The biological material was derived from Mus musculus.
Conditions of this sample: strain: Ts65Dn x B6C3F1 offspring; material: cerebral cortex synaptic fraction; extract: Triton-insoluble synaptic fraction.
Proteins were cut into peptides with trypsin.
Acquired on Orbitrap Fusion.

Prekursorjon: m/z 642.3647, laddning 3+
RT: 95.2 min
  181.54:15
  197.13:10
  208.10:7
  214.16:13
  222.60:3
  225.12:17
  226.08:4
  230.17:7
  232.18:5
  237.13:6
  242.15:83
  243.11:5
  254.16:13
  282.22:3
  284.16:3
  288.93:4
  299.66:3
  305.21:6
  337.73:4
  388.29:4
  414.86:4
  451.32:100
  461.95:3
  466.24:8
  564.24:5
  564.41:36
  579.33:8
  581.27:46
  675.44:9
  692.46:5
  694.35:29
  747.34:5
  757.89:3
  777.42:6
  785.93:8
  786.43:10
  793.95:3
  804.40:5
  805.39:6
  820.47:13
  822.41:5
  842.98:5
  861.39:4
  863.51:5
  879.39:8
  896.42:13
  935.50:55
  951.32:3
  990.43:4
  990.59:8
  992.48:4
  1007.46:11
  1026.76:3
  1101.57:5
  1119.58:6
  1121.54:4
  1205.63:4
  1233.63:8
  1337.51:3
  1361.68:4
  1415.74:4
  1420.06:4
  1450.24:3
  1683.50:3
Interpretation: IQIPRPDDPSNQIK(tmtpro)
Assignment confidence: 99%
PTMs: a TMTpro tag on K14
Formula: C78[13C]7H142N22[15N]2O26
Error: +1.0 ppm
Matched intensity: 66%
Bond coverage: 8 of 13
Source protein: Vigilin (Hdlbp, Q8VDJ3)
Neutral mass: 1924.072 Da
Peak identities:
451.32: y1
242.15: b2
935.50: b8
581.27: internal PRPDD
564.41: y2
225.12: b2-17
820.47: b7
254.16: internal PR
214.16: a2
786.43: y11^2+ 13C
675.44: y3-17
990.59: y6
1233.63: b11
466.24: internal PRPD
785.93: y11^2+
777.42: y11-17^2+
1119.58: b10
305.21: cleaved tag
692.46: y3
1101.57: b10-18
243.11: internal NQ
1205.63: a11
1361.68: b12